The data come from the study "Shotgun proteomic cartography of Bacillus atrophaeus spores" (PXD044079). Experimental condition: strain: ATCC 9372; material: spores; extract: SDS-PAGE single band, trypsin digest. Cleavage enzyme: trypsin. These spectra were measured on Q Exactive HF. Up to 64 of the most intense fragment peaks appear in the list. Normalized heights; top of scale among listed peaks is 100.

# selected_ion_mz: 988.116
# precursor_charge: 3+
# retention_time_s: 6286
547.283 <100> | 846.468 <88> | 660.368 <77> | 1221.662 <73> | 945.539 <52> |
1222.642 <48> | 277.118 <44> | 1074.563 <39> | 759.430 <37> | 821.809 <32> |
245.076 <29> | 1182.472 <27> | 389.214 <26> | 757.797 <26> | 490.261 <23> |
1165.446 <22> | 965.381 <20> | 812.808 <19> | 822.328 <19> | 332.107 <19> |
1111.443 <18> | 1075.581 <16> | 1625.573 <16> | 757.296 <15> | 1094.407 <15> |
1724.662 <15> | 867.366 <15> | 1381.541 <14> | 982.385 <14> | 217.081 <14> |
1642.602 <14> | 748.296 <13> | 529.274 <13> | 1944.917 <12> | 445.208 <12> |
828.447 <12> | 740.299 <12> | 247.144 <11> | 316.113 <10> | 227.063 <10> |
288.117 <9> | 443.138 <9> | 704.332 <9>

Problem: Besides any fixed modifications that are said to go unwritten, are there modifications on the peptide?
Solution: No, nothing to report.

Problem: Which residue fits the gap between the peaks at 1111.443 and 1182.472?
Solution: Spacing 71.029 -> alanine (A), residue mass 71.037.

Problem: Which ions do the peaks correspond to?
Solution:
389.214	y3 +NQK
490.261	y4 +T
547.283	y5 +G
660.368	y6 +I
759.430	y7 +V
846.468	y8 +S
945.539	y9 +V
1074.563	y10 +E
1221.662	y11 +F
867.366	b7
1111.443	b9 +DE
1182.472	b10 +A
757.296	b13^2 +SED
1642.602	b14 +E
821.809	b14^2
529.274	y5-18
828.447	y8-18
965.381	b8-17
1094.407	b9-17
1165.446	b10-17
1381.541	b12-17
748.296	b13-18^2
1625.573	b14-17
812.808	b14-18^2
1724.662	b15-17
217.081	internal SE
245.076	internal DE
247.144	internal VF
277.118	internal FE
288.117	internal EAS
316.113	internal DEA
332.107	internal SED
757.797	b13^2 iso1

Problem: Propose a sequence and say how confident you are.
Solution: QFGHAYYDEASEDEVFEVSVIGTNQK
ID confidence: 99%

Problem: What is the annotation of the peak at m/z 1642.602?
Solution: You are looking at b14 at m/z 1642.602, which corresponds to the first 14 residues (QFGHAYYDEASEDE), charge 1+.

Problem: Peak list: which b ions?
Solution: b7, b9, b10, b13 and b14.

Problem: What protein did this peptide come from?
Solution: Cell division protein FtsA (ftsA, A0ABM5LW25), residues 258 to 283.

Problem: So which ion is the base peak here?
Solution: The ion at m/z 547.283 is y5, corresponding to the last 5 residues (GTNQK), charge 1+.